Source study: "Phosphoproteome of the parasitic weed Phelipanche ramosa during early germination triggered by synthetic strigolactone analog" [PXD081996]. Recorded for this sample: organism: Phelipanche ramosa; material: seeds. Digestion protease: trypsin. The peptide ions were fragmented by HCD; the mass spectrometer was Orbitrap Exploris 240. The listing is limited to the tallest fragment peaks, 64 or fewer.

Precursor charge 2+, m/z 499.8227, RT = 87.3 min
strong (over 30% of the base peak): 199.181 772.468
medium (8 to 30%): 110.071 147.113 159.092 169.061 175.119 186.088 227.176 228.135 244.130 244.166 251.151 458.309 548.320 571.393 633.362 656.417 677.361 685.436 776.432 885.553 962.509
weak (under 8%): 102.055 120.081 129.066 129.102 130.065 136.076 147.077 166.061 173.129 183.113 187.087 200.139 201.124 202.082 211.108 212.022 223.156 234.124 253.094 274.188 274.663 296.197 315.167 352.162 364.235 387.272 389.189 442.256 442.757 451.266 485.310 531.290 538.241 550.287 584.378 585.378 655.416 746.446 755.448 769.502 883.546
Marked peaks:
173.129  int(IS-CO)
175.119  y1
183.113  int(IS-H2O)
199.181  a2
200.139  int(NL-CO)
201.124  int(IS)
202.082  int(SN)
227.176  b2
228.135  int(NL)
274.188  y2
296.197  b3-H2O
315.167  int(ISN)
387.272  y3
458.309  y4
571.393  y5
685.436  y6
755.448  y7-NH3
772.468  y7
885.553  y8
Top hit: LISNLAIVR [very strong]
Chemical formula: C45H83N13O12
Precursor error: +2.4 ppm
Share of listed intensity explained: 49%
Cleavages seen: 8 of 8
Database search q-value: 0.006
Neutral mass: 997.631 Da
Probably co-isolated: GQVDHWVEPYIR [z=3] - b2 186.088, y3 451.266, y4 548.320, y5 677.361, y6 776.432, y7 962.509